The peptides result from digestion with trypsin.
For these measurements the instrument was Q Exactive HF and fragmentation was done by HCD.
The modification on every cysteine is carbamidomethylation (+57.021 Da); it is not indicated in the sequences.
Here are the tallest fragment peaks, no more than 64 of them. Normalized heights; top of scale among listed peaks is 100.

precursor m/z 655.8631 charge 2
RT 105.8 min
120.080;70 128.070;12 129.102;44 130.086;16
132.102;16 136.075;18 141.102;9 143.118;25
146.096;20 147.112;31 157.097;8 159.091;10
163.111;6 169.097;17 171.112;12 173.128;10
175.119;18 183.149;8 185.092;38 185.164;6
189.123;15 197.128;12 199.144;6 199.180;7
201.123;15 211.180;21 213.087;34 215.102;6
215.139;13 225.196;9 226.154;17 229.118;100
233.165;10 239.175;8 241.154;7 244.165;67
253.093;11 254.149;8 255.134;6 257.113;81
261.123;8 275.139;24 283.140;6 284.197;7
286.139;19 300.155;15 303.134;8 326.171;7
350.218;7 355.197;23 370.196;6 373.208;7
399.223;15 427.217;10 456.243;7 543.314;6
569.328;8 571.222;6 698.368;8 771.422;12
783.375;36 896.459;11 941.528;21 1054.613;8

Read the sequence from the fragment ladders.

The 2+ precursor at m/z 655.8631 corresponds to a neutral mass of 1309.712 Da.

For the y series, read from the C-terminus and start from water plus a proton (19.018):
y1 147.112: +128.094 = K
y2 244.165: +97.053 = P
y3 373.208: +129.043 = E
y5 543.314: +170.106 = a gap, perhaps A + V, or G + L/I
y7 771.422: +228.108 = a gap, perhaps D + L/I, or E + V, or M + P
y9 941.528: +170.106 = a gap, perhaps A + V, or G + L/I
y10 1054.613: +113.085 = L/I
From the final y ion to the whole peptide (MH+): 256.11 = perhaps Q + Q

The b-ion series, read from the N-terminus, with a start of 1.007 (one proton):
b1 128.070: +127.063 = T with the terminal +26.02
b2 257.113: +129.043 = E
b3 370.196: +113.083 = L/I
b4 427.217: +57.021 = G

b 427.217 plus y 771.422 differs from the neutral mass plus two protons by 113.09 = L/I

Result: (+26)-TELGL[228.108][170.106]EPK, incomplete where a mass is shown. Read L as L or I.

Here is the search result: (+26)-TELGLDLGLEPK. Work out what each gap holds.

Gap 228.108 -> DL (228.111)
Gap 170.106 -> GL (170.106)
Whole peptide: calculated 1309.713 Da, measured 1309.712.

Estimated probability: 85%
Labelled peaks:
| m/z | ion |
|---|---|
| 147.112 | y1 |
| 244.165 | y2 |
| 373.208 | y3 |
| 543.314 | y5 |
| 771.422 | y7 |
| 941.528 | y9 |
| 1054.613 | y10 |
| 128.070 | b1 |
| 257.113 | b2 |
| 370.196 | b3 |
| 427.217 | b4 |
| 129.102 | y1-H2O |
| 130.086 | y1-NH3 |
| 226.154 | y2-H2O |
| 355.197 | y3-H2O |
| 229.118 | a2 |
| 399.223 | a4 |
| 284.197 | internal-LGL |
| 286.139 | internal-GLD |
| 300.155 | internal-ELG |